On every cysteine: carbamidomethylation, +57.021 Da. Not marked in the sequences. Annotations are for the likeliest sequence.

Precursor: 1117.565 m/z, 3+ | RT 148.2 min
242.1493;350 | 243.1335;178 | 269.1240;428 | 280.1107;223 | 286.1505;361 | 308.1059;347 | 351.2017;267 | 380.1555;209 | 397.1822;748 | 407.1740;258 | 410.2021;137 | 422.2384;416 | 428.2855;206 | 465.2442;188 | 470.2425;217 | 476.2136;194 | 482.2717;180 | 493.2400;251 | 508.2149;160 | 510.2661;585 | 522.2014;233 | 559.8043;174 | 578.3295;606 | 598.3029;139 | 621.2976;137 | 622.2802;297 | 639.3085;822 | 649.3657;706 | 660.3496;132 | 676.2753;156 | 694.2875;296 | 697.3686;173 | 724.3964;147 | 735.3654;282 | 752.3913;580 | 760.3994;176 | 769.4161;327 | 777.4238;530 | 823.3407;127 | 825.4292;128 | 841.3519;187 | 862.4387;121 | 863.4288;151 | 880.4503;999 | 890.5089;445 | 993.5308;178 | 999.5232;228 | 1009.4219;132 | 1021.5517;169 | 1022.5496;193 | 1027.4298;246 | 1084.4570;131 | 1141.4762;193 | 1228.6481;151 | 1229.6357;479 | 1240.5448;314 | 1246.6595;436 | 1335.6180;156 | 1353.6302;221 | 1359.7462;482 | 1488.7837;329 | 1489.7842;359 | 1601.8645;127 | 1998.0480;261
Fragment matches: 351.2017 -> y3 +GFK, 422.2384 -> y4 +A, 578.3295 -> y6 +GV, 649.3657 -> y7 +A, 777.4238 -> y8 +Q, 890.5089 -> y9 +I, 1021.5517 -> y10 +M, 559.8043 -> y11^2+ +P, 1246.6595 -> y12 +Q, 1359.7462 -> y13 +L, 1488.7837 -> y14 +E, 1601.8645 -> y15 +L, 1998.0480 -> y19, 999.5232 -> y19^2+, 308.1059 -> b2 +CF, 407.1740 -> b3 +V, 522.2014 -> b4 +D, 694.2875 -> b6 +TA, 841.3519 -> b7 +F, 1027.4298 -> b8 +W, 1084.4570 -> b9 +G, 1141.4762 -> b10 +G, 1240.5448 -> b11 +V, 1353.6302 -> b12 +I, 760.3994 -> y8-NH3, 1229.6357 -> y12-NH3, 676.2753 -> b6-H2O, 823.3407 -> b7-H2O, 1009.4219 -> b8-H2O, 1335.6180 -> b12-H2O, 280.1107 -> a2, 242.1493 -> internal QL, 243.1335 -> internal LE, 269.1240 -> internal PGN, 397.1822 -> internal PGNQ, 470.2425 -> internal LQPM, 510.2661 -> internal PGNQL, 598.3029 -> internal PMIQAG, 639.3085 -> internal PGNQLE, 1022.5496 -> y10 iso1, 1489.7842 -> y14 iso1
Assignment: CFVDTAFWGGVIPGNQLELQPMIQAGVAGFK (prob. 99%)
Modified residues: only the fixed ones; Elemental formula: C154H232N38O42S2; Calculated mass: 3349.6628 Da; Organism: Dicentrarchus labrax; Observed mass: 3349.673 Da

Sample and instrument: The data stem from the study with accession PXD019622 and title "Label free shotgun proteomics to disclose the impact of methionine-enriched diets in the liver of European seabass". The origin of the sample is Dicentrarchus labrax. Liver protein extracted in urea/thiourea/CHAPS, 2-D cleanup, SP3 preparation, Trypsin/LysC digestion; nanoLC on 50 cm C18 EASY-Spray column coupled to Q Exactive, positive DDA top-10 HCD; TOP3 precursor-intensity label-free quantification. Protease for the digest: trypsin. MS instrument: Q Exactive.